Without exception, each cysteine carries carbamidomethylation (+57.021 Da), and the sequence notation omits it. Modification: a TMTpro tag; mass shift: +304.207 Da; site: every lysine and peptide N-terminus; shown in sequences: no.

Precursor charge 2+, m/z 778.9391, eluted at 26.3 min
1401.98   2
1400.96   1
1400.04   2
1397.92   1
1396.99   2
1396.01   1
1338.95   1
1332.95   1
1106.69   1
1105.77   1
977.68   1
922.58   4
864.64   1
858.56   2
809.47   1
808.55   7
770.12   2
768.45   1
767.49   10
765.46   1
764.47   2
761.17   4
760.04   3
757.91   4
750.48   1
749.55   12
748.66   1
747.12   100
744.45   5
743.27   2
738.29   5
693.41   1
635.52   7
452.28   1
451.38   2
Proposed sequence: M(+15.99)QLDNPSK
Confidence: 99%
Elemental formula: C54[13C]14H115N13[15N]4O21S
Monoisotopic mass: 1555.8525 Da
Precursor error: +7.1 ppm
Explained intensity: 20%
Cleavages seen: 3 of 7
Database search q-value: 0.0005
Protein's organism: Homo sapiens
Neutral mass: 1555.864 Da
Ions assigned: y1 451.38, y3 635.52, y4 749.55, y4 iso1 750.48, precursor-H2O^2 770.12, b4 808.55, b4 iso1 809.47, b5 922.58, b7 1106.69

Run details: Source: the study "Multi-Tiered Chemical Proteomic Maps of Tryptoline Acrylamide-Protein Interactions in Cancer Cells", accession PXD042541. Sample species: Homo sapiens. Experimental condition: strain: Ramos; material: cells. Proteins were digested with trypsin. Which fragmentation method? CID. MS2 resolution: low (0.5 m/z tolerance).